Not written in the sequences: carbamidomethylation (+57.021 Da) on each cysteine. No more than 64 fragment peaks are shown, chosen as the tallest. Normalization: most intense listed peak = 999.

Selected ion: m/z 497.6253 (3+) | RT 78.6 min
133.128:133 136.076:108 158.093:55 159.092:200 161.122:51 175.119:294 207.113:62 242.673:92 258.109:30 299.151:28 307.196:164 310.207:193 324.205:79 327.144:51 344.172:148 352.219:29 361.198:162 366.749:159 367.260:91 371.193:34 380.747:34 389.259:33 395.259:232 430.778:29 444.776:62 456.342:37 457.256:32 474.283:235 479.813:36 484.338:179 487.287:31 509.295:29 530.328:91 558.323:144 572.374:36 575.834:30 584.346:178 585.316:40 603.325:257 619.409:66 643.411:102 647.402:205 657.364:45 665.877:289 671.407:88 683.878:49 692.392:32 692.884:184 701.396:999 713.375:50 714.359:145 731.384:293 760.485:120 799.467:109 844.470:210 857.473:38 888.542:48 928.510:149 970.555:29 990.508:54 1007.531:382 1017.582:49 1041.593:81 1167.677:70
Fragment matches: 175.119 (y1 +R), 361.198 (y2 +W), 474.283 (y3 +L), 603.325 (y4 +E), 731.384 (y5 +Q), 844.470 (y6 +I), 1007.531 (y7 +Y), 1167.677 (y8 +K[+32.0564]), 584.346 (y8++), 665.877 (y9++ +Y), 701.396 (y10++ +A), 161.122 (b2 +[+32.0564]-GA), 484.338 (b4 +YK[+32.0564]), 242.673 (b4++), 647.402 (b5 +Y), 324.205 (b5++), 760.485 (b6 +I), 380.747 (b6++), 888.542 (b7 +Q), 444.776 (b7++), 1017.582 (b8 +E), 509.295 (b8++), 158.093 (y1-NH3), 344.172 (y2-NH3), 457.256 (y3-NH3), 585.316 (y4-H2O), 713.375 (y5-H2O), 714.359 (y5-NH3), 990.508 (y7-NH3), 575.834 (y8-NH3++), 657.364 (y9-NH3++), 692.392 (y10-H2O++), 692.884 (y10-NH3++), 133.128 (a2), 456.342 (a4), 619.409 (a5), 258.109 (int. QE), 371.193 (int. IQE), 395.259 (int. AYK[+32.0564]), 487.287 (int. YK[+32.0564]Y), 558.323 (int. AYK[+32.0564]Y), 136.076 (imm. Y), 159.092 (imm. W)
Matches:
#1 [+32.0564]-GAYK[+32.0564]YIQELWR [90%]
Molecular formula: C72H99[2H]8N17O17
Monoisotopic mass: 1489.8533 Da
Precursor mass error: +0.5 ppm
Bonds covered: 10 of 10
Protein's organism: Mus musculus
Precursor neutral mass: 1489.854 Da
Residues whose order the peaks leave open: none

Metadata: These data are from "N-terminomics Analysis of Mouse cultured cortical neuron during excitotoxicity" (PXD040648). Biological source: Mus musculus. Conditions of this sample: strain: C57BL/6; material: primary cortical neurons (embryonic, 7 days in vitro); medium: neurobasal medium with B27; extract: N-terminal peptide enrichment (TAILS); fraction: fraction 1. Proteins were proteolysed with trypsin. Measured on LTQ Orbitrap (HCD).